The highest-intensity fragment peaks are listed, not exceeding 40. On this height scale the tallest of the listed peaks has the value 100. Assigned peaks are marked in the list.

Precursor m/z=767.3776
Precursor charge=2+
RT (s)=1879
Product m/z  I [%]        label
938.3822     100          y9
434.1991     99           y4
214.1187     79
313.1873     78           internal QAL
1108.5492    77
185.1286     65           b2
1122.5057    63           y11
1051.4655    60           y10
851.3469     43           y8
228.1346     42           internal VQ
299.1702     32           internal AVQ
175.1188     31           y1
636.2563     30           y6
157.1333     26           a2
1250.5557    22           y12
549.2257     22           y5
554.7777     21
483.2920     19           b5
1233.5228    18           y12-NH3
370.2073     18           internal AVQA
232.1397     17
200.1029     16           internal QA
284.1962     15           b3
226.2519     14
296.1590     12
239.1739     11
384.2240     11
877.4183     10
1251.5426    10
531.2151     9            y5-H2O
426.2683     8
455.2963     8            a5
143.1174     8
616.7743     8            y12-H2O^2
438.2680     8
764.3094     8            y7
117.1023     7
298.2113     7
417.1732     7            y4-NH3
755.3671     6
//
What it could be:
  LAVQALSSQSN[+0.9840]GSDR - 0.99
Theoretical neutral mass: 1532.7431 Da
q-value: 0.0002
Protein's organism: Streptomyces peucetius
Neutral mass: 1532.741 Da

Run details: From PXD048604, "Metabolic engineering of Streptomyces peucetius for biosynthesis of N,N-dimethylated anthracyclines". The origin of the sample is Streptomyces peucetius subsp. caesius. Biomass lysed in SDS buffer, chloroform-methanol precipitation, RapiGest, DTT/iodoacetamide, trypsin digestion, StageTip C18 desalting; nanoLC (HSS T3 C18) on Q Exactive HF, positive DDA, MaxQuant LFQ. Enzymatic digestion was performed using trypsin. The mass spectrometer used was Q Exactive HF, with HCD as the fragmentation method.